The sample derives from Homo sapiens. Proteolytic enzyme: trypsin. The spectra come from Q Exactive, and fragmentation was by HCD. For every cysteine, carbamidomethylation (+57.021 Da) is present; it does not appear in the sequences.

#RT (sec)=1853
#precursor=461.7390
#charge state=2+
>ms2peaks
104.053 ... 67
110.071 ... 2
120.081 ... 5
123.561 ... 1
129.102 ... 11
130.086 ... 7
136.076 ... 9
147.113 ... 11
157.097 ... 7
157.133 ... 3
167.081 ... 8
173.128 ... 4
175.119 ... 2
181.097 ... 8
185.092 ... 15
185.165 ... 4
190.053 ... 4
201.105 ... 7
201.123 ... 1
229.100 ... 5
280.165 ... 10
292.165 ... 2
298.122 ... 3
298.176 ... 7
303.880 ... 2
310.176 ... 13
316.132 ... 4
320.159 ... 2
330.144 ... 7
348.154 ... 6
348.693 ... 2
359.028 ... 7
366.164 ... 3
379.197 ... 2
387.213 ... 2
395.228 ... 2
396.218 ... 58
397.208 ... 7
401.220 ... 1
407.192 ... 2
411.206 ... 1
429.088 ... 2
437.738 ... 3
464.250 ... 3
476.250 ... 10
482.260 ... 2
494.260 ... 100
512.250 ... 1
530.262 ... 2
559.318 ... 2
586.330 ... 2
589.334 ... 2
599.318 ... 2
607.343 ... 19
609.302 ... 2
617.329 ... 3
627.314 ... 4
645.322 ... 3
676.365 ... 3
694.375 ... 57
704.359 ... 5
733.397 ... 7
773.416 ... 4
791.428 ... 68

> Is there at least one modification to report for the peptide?
No reportable modification.

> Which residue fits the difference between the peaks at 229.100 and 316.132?
That is a gap of 87.032, so it matches serine (S) (residue mass 87.032).

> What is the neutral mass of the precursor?
In daltons, 921.463, from (m/z − 1.00728) × 2.

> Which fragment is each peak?
104.05 (imm(M)); 129.10 (y1-18); 130.09 (y1-17); 136.08 (imm(Y)); 147.11 (y1); 157.10 (internal PS-28); 167.08 (internal PS-18); 173.13 (internal SL-28); 185.09 (internal PS); 201.11 (a2); 201.12 (internal SL); 229.10 (b2); 280.17 (internal PSL-18); 292.17 (y2-18); 298.12 (b3-18); 298.18 (internal PSL); 310.18 (y2); 316.13 (b3); 330.14 (internal PSY-18); 348.15 (internal PSY); 379.20 (y3-18); 387.21 (y7-18^2+); 395.23 (internal PSLP); 396.22 (y7^2+); 397.21 (y3); 411.21 (b4-18); 476.25 (y4-18); 482.26 (internal PSLPS); 494.26 (y4); 589.33 (y5-18); 607.34 (y5); 645.32 (internal PSLPSY); 676.37 (y6-18); 694.38 (y6); 773.42 (y7-18); 791.43 (y7)

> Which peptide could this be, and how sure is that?
MPSLPSYK, 0.99

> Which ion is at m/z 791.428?
For m/z 791.428, the assignment is y7: the last 7 residues (PSLPSYK), charge 1+.

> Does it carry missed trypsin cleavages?
None were missed.

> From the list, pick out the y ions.
y1, y2, y3, y4, y5, y6 and y7.